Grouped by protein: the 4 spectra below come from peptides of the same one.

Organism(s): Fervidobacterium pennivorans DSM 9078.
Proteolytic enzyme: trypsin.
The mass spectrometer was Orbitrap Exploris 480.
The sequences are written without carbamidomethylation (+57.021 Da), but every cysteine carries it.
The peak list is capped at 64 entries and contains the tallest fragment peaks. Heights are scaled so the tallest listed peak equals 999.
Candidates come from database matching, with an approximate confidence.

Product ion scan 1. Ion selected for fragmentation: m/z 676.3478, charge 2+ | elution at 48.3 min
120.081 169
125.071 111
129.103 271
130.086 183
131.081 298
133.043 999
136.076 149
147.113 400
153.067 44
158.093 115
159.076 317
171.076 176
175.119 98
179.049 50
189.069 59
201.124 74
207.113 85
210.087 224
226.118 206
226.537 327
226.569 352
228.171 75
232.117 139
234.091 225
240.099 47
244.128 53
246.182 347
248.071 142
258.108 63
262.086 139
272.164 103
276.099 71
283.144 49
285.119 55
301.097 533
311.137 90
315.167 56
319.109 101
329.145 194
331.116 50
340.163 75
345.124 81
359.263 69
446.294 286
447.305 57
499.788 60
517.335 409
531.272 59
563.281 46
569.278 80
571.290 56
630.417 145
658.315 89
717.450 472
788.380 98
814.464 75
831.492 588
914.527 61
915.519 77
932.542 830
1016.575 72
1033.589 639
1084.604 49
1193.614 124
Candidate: ASCTTNSIASIVK
ID confidence: 0.99
Peak assignments:
120.081 169 ?
125.071 111 ?
129.103 271 y1-H2O
130.086 183 y1-NH3
131.081 298 a2
133.043 999 immonium C(cam)
136.076 149 ?
147.113 400 y1
153.067 44 ?
158.093 115 ?
159.076 317 b2
171.076 176 ?
175.119 98 ?
179.049 50 ?
189.069 59 ?
201.124 74 int. SI
207.113 85 ?
210.087 224 ?
226.118 206 ?
226.537 327 ?
226.569 352 ?
228.171 75 y2-H2O
232.117 139 ?
234.091 225 int. CT-CO
240.099 47 ?
244.128 53 ?
246.182 347 y2
248.071 142 int. SC
258.108 63 ?
262.086 139 int. CT
272.164 103 ?
276.099 71 ?
283.144 49 ?
285.119 55 ?
301.097 533 b3-H2O
311.137 90 ?
315.167 56 int. NSI
319.109 101 b3
329.145 194 ?
331.116 50 ?
340.163 75 ?
345.124 81 ?
359.263 69 y3
446.294 286 y4
447.305 57 ?
499.788 60 ?
517.335 409 y5
531.272 59 ?
563.281 46 ?
569.278 80 ?
571.290 56 ?
630.417 145 y6
658.315 89 ?
717.450 472 y7
788.380 98 ?
814.464 75 y8-NH3
831.492 588 y8
914.527 61 y9-H2O
915.519 77 y9-NH3
932.542 830 y9
1016.575 72 ?
1033.589 639 y10
1084.604 49 ?
1193.614 124 y11

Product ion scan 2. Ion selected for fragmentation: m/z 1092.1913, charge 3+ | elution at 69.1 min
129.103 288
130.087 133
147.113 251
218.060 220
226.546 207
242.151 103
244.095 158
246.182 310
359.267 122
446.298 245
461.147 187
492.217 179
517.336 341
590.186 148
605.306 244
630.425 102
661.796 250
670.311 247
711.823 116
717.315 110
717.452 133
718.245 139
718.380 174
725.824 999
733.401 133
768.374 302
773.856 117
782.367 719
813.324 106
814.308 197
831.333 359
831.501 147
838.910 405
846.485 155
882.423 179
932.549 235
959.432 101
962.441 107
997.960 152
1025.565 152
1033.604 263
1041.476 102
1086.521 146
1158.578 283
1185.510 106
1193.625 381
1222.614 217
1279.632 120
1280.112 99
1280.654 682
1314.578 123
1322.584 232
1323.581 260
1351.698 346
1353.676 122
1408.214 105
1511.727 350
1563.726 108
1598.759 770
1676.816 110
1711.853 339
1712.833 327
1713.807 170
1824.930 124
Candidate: GCNEEQLKPEHQIISCASCTTNSIASIVK
ID confidence: 0.99
Peak assignments:
129.103 288 y1-H2O
130.087 133 y1-NH3
147.113 251 y1
218.060 220 b2
226.546 207 ?
242.151 103 int. QL
244.095 158 int. NE
246.182 310 y2
359.267 122 y3
446.298 245 y4
461.147 187 b4
492.217 179 ?
517.336 341 y5
590.186 148 b5
605.306 244 int. PEHQI
630.425 102 y6
661.796 250 b11++
670.311 247 ?
711.823 116 ?
717.315 110 b12-NH3++
717.452 133 y7
718.245 139 b6
718.380 174 ?
725.824 999 b12++
733.401 133 ?
768.374 302 ?
773.856 117 b13-NH3++
782.367 719 b13++
813.324 106 b7-H2O
814.308 197 b7-NH3
831.333 359 b7
831.501 147 y8
838.910 405 b14++
846.485 155 ?
882.423 179 b15++
932.549 235 y9
959.432 101 b8
962.441 107 b16++
997.960 152 b17++
1025.565 152 ?
1033.604 263 y10
1041.476 102 b18++
1086.521 146 parent-NH3+++
1158.578 283 y21++
1185.510 106 ?
1193.625 381 y11
1222.614 217 y22++
1279.632 120 ?
1280.112 99 ?
1280.654 682 y12
1314.578 123 b23-NH3++
1322.584 232 b11
1323.581 260 b11 13C
1351.698 346 y13
1353.676 122 ?
1408.214 105 ?
1511.727 350 y14
1563.726 108 b13
1598.759 770 y15
1676.816 110 b14
1711.853 339 y16
1712.833 327 ?
1713.807 170 ?
1824.930 124 y17

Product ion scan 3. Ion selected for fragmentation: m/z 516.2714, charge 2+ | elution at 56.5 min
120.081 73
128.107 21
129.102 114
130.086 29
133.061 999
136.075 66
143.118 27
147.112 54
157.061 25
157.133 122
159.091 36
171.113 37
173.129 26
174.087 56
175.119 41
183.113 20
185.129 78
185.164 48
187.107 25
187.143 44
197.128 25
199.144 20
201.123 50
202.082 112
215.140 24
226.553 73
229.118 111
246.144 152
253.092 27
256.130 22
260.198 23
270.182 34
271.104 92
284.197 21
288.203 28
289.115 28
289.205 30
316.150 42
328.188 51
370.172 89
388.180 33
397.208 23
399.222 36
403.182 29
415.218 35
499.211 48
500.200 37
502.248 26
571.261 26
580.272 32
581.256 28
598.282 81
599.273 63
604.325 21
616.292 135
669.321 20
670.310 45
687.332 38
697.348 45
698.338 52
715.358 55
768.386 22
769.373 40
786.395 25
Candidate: NSSVEVVAIN
ID confidence: 0.99
Peak assignments:
120.081 73 ?
128.107 21 ?
129.102 114 ?
130.086 29 ?
133.061 999 y1
136.075 66 ?
143.118 27 int. VA-CO
147.112 54 ?
157.061 25 ?
157.133 122 int. AI-CO
159.091 36 ?
171.113 37 int. VA
173.129 26 ?
174.087 56 a2
175.119 41 ?
183.113 20 ?
185.129 78 int. AI
185.164 48 ?
187.107 25 int. SV
187.143 44 ?
197.128 25 ?
199.144 20 int. VV
201.123 50 ?
202.082 112 b2
215.140 24 ?
226.553 73 ?
229.118 111 y2-NH3
246.144 152 y2
253.092 27 ?
256.130 22 ?
260.198 23 ?
270.182 34 int. VVA
271.104 92 b3-H2O
284.197 21 int. VAI
288.203 28 ?
289.115 28 b3
289.205 30 ?
316.150 42 int. SVE
328.188 51 int. VEV
370.172 89 b4-H2O
388.180 33 b4
397.208 23 ?
399.222 36 y4-NH3
403.182 29 int. SSVE
415.218 35 int. SVEV
499.211 48 b5-H2O
500.200 37 b5-NH3
502.248 26 ?
571.261 26 ?
580.272 32 ?
581.256 28 ?
598.282 81 b6-H2O
599.273 63 b6-NH3
604.325 21 ?
616.292 135 b6
669.321 20 ?
670.310 45 ?
687.332 38 ?
697.348 45 b7-H2O
698.338 52 b7-NH3
715.358 55 b7
768.386 22 b8-H2O
769.373 40 b8-NH3
786.395 25 b8

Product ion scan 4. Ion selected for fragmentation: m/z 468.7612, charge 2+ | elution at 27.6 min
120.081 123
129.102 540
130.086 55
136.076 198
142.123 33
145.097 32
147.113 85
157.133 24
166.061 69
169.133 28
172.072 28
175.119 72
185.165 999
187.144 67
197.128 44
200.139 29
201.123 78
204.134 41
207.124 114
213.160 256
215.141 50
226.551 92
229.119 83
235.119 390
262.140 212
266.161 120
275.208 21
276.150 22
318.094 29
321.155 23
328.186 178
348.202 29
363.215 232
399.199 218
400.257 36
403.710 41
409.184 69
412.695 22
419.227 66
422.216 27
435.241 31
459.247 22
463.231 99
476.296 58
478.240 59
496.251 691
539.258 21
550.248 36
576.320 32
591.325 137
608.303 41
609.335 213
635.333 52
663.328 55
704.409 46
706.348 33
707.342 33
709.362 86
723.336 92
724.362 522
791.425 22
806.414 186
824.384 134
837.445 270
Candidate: VLDLPHKD
ID confidence: 0.99
Peak assignments:
120.081 123 ?
129.102 540 ?
130.086 55 ?
136.076 198 ?
142.123 33 ?
145.097 32 ?
147.113 85 ?
157.133 24 ?
166.061 69 ?
169.133 28 ?
172.072 28 ?
175.119 72 ?
185.165 999 a2
187.144 67 ?
197.128 44 ?
200.139 29 ?
201.123 78 int. LD-CO
204.134 41 ?
207.124 114 int. PH-CO
213.160 256 b2
215.141 50 ?
226.551 92 ?
229.119 83 int. LD
235.119 390 int. PH
262.140 212 y2
266.161 120 int. HK
275.208 21 ?
276.150 22 ?
318.094 29 ?
321.155 23 ?
328.186 178 b3
348.202 29 int. LPH
363.215 232 int. PHK
399.199 218 y3
400.257 36 ?
403.710 41 ?
409.184 69 ?
412.695 22 ?
419.227 66 y7++
422.216 27 ?
435.241 31 ?
459.247 22 ?
463.231 99 int. DLPH
476.296 58 int. LPHK
478.240 59 y4-H2O
496.251 691 y4
539.258 21 ?
550.248 36 ?
576.320 32 ?
591.325 137 y5-H2O
608.303 41 ?
609.335 213 y5
635.333 52 ?
663.328 55 ?
704.409 46 ?
706.348 33 y6-H2O
707.342 33 y6-NH3
709.362 86 ?
723.336 92 ?
724.362 522 y6
791.425 22 ?
806.414 186 ?
824.384 134 ?
837.445 270 y7

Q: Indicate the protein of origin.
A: Glyceraldehyde-3-phosphate dehydrogenase (Ferpe_0274, H9UA72).

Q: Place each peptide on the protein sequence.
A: NSSVEVVAIN (23-32), GCNEEQLKPEHQIISCASCTTNSIASIVK (132-160), ASCTTNSIASIVK (148-160), VLDLPHKD (185-192).

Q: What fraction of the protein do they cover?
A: The sequence coverage is 47 of 332 residues, equal to 14%.